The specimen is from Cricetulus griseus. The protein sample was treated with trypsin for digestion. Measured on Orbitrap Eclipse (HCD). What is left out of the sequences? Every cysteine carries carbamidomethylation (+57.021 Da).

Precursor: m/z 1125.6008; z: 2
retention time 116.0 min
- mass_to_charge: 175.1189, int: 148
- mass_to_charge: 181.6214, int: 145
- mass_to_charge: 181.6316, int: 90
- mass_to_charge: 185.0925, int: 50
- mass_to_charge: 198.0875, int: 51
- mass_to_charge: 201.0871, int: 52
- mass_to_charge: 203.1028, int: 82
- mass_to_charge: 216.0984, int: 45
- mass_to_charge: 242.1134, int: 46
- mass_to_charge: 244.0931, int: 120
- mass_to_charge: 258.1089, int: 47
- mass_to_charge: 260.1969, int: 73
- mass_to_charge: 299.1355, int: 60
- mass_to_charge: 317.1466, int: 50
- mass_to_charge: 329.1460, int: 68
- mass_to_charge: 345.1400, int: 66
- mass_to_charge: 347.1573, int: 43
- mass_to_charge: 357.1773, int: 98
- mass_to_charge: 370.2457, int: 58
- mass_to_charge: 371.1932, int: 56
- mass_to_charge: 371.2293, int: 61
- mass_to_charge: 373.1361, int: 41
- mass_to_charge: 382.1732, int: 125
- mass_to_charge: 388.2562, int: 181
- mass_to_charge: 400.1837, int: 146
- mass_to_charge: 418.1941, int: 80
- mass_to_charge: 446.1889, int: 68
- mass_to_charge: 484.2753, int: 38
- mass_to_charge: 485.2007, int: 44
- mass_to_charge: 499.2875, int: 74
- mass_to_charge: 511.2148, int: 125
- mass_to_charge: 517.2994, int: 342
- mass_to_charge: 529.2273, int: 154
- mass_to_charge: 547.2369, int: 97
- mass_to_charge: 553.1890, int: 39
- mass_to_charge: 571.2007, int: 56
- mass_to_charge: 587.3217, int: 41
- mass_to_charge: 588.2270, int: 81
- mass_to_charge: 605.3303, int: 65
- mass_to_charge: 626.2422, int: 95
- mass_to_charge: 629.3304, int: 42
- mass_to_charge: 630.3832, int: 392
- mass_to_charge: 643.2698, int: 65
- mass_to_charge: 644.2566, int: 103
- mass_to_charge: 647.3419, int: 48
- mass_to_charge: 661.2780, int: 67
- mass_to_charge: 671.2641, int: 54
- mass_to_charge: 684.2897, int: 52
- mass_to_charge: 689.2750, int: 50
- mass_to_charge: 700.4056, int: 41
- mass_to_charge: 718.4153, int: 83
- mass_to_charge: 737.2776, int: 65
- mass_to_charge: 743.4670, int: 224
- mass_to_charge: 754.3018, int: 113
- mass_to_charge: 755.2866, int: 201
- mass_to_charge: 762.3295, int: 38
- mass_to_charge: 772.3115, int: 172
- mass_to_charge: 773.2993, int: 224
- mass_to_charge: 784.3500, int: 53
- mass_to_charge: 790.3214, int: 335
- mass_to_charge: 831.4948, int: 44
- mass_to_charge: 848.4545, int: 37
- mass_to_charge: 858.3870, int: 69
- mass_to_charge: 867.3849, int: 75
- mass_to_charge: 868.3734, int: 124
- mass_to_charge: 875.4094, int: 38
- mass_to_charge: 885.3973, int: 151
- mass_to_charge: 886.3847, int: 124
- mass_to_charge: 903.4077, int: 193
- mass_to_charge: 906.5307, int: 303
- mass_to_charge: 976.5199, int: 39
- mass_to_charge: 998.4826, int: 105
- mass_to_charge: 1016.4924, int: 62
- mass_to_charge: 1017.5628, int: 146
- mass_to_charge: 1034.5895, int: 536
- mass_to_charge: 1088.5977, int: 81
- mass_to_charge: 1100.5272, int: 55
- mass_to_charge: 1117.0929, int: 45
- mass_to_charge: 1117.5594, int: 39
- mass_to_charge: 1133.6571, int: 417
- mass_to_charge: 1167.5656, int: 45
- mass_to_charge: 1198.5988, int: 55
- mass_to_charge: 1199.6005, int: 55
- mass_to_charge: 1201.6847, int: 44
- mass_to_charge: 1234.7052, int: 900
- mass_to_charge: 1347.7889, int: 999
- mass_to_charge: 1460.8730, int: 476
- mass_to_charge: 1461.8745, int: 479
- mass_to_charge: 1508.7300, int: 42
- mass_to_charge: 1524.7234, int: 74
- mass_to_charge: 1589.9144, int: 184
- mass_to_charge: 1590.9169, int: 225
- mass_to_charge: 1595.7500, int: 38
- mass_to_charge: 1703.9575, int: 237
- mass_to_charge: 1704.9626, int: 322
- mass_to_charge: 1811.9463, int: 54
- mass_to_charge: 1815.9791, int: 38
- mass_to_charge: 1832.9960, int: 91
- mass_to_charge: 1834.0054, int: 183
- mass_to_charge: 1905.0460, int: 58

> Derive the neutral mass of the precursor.
Using (m/z − 1.00728) × 2, the mass is 2249.187 Da.

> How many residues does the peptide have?
Number of residues: 20.

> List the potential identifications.
TTGSAENEILTVQYLLEQIK
P(correct): 0.99

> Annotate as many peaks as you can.
1347.7889 y11; 1234.7052 y10; 1034.5895 y8; 1461.8745 y12 M+1; 1460.8730 y12; 1133.6571 y9; 630.3832 y5; 517.2994 y4; 790.3214 b8; 1704.9626 y14 M+1; 906.5307 y7; 1703.9575 y14; 1590.9169 y13 M+1; 773.2993 b8-17; 743.4670 y6; 903.4077 b9; 1589.9144 y13; 1834.0054 y15 M+1; 388.2562 y3; 772.3115 b8-18; 529.2273 b6-18; 885.3973 b9-18; 400.1837 b5-18; 1017.5628 y8-17; 886.3847 b9-17; 244.0931 int(EN); 998.4826 b10-18; 644.2566 b7-17; 357.1773 int(NEI); 547.2369 b6; 1832.9960 y15; 203.1028 b2; 418.1941 b5; 499.2875 y4-18; 260.1969 y2; 329.1460 b4-18; 661.2780 b7; 345.1400 int(GSAE); 643.2698 b7-18; 1016.4924 b10; 371.2293 y3-17; 370.2457 y3-18; 371.1932 int(LEQ); 1199.6005 b12-18 M+1; 1198.5988 b12-18; 201.0871 int(AE); 198.0875 int(GSA-18); 185.0925 b2-18; 317.1466 int(TGSA); 258.1089 int(EQ); 242.1134 b3-18; 216.0984 int(GSA); 1117.0929 precursor-17^2; 347.1573 b4; 373.1361 int(ENE); 1815.9791 y15-17; 762.3295 a8; 484.2753 int(LLEQ); 875.4094 a9

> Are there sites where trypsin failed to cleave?
The peptide contains none.